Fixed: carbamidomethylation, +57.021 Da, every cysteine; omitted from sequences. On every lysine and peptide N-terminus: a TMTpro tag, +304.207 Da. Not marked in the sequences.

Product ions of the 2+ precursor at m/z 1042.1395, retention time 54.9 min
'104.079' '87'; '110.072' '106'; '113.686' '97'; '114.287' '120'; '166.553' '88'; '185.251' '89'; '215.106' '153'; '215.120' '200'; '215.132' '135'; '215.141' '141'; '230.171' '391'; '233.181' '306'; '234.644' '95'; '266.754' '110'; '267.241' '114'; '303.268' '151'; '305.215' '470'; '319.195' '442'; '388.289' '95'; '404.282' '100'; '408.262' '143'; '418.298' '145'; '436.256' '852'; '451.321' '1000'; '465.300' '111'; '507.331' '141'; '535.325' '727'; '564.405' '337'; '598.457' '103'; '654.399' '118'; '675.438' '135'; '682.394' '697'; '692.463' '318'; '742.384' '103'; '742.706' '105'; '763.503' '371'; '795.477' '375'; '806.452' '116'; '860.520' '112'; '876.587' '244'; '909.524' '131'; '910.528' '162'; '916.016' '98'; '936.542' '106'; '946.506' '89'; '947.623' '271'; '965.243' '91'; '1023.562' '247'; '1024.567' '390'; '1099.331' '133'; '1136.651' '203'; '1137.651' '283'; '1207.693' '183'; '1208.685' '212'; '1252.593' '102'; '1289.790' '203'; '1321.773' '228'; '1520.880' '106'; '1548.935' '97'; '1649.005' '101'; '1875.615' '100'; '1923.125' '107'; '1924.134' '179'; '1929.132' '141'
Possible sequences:
  MVFINNIALAQIK: 0.99
Precursor mass error: +5.9 ppm
Cleavages seen: 12 of 12
Protein match: Leucine-rich PPR motif-containing protein, mitochondrial (LRPPRC, P42704)
Position in protein: 1177-1189
Species: Homo sapiens
Order not fixed by the main ion series: none
Explained peaks: 451.321: y(1) | 436.256: b(1) | 535.325: b(2) | 682.394: b(3) | 305.215: tag ion | 795.477: b(4) | 763.503: y(4) | 564.405: y(2) | 692.463: y(3) | 1137.651: b(7) isotope | 947.623: y(6) | 1023.562: b(6) | 876.587: y(5) | 1136.651: b(7) | 1207.693: b(8) | 408.262: a(1) | 507.331: a(2) | 675.438: y(3)-NH3 | 909.524: b(5) | 654.399: a(3) | 1548.935: y(11)

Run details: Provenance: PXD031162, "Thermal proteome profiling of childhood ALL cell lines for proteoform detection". This sample is of Homo sapiens origin. Thermal proteome profiling of 20 childhood B cell precursor acute lymphoblastic leukemia cell lines was used to detect functional proteoform groups from peptide melting curves and to link proteoform thermal stability to drug sensitivity. Each TMTpro 16-plex set combines eight heating temperatures (41–63 °C) of two cell lines and was deeply fractionated by HiRIEF before LC-MS/MS. Sample details: material: cells; health: childhood B cell precursor acute lymphoblastic leukemia; extract: soluble protein after heat treatment; fraction: 57. Proteolysis: trypsin. The mass spectrometer used was Q Exactive HF, with HCD as the fragmentation method.